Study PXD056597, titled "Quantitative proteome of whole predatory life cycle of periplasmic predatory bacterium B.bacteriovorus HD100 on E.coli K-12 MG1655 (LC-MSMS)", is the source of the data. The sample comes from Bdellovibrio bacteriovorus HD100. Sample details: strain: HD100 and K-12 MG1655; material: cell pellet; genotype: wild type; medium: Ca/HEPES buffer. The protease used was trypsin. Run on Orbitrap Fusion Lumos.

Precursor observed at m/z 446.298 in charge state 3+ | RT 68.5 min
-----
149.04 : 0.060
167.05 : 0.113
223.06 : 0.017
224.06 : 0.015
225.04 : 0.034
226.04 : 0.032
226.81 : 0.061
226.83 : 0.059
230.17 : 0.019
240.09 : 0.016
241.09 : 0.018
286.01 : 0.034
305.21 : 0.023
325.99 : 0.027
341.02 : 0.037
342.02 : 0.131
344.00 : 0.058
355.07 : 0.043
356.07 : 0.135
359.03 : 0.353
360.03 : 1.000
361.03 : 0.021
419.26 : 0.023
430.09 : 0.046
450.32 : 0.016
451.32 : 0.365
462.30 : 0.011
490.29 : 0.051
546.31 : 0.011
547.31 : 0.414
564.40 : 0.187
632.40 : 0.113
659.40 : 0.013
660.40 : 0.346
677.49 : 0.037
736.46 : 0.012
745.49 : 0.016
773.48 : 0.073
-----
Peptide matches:
1. (+304.21)-GGAGLLLK(+304.21), probability 0.99
Chemical formula: C49[13C]14H111N11[15N]4O15 | Calculated monoisotopic mass: 1335.8735 Da | Explained intensity: 41% | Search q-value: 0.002 | Species: Bdellovibrio bacteriovorus | Neutral mass: 1335.872 Da
Peak identities: whole tag at 305.21, b2 at 419.26, y1 at 451.32, a3 at 462.30, b3 at 490.29, b4 at 547.31, y2 at 564.40, a5 at 632.40, b5 at 660.40, y3 at 677.49, a6 at 745.49, b6 at 773.48